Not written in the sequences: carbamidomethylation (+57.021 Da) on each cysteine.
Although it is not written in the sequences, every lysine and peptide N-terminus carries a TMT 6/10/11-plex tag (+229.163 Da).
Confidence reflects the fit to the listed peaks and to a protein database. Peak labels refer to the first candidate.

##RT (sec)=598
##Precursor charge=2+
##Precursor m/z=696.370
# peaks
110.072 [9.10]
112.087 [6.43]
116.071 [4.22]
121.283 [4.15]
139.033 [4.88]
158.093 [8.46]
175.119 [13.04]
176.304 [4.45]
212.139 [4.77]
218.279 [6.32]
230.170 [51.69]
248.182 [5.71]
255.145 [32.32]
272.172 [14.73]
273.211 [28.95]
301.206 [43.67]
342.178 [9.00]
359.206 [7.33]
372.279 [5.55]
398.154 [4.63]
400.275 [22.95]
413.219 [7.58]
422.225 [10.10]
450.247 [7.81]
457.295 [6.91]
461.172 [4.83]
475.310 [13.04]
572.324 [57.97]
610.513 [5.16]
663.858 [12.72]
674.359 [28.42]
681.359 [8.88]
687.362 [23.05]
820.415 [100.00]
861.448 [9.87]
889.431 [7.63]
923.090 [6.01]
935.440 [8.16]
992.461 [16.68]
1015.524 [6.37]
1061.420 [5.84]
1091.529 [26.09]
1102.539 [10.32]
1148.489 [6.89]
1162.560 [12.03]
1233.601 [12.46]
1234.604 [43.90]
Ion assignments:
112.087  Imm-R-NH3
158.093  y1-NH3
175.119  y1
230.170  whole tag
255.145  y2-NH3
272.172  y2
273.211  a1
301.206  b1
342.178  y3-NH3
359.206  y3
372.279  a2
400.275  b2
457.295  b3
572.324  b4
687.362  parent-H2O 2+
820.415  y8
861.448  b7
935.440  y9
992.461  y10
1015.524  b9-H2O
1091.529  y11
First choice: AVGN(deam)STTATSPR
Match confidence: 0.99
Mods: deamidation on N4
Calculated mass: 1390.7255 Da
Share of listed intensity explained: 66%
Bond coverage: 8 of 11
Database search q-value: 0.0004
Protein match: TGF-beta activated kinase 1 (MAP3K7) binding protein 2 (TAB2, A0A8V0XYF8)
Position in protein: 452-463
Species: Gallus gallus

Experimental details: The origin of the sample is Gallus gallus. The sample: strain: specific-pathogen-free chicken; material: bursa of Fabricius; fraction: 8. The protease used was trypsin. The instrument was Q Exactive Plus, and the fragmentation method was HCD.